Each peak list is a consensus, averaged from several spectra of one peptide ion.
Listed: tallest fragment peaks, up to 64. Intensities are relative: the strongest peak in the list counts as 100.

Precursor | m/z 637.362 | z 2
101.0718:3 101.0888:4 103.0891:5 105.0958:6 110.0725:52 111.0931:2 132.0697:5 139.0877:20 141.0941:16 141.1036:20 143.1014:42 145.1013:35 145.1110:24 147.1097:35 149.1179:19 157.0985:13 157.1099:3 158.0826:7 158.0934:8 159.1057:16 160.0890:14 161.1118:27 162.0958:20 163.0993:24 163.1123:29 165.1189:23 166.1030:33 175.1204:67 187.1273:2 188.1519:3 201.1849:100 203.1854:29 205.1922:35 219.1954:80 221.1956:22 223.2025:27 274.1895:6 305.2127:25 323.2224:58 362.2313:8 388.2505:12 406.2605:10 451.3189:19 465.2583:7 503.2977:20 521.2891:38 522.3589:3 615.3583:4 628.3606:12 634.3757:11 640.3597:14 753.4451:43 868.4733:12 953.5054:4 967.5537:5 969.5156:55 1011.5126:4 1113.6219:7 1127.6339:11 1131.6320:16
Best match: [iTRAQ8plex]-TDLHGTAVR [99%]
Calculated mass: 1272.7093 Da | Bond coverage: 7 of 8 | Residues the ladder does not order: G5-T6
Explained peaks:
  110.0725 imm H
  157.1099 y1-H2O+
  158.0934 y1-NH3+
  175.1204 y1+
  274.1895 y2+
  305.2127 tag ion
  406.2605 b1+
  465.2583 b6++
  503.2977 y5+
  521.2891 b2+
  628.3606 precursor-H2O++
  634.3757 b3+
  640.3597 y6+
  753.4451 y7+
  868.4733 y8+

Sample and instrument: Organism(s): Escherichia coli. Peptides were fragmented with HCD.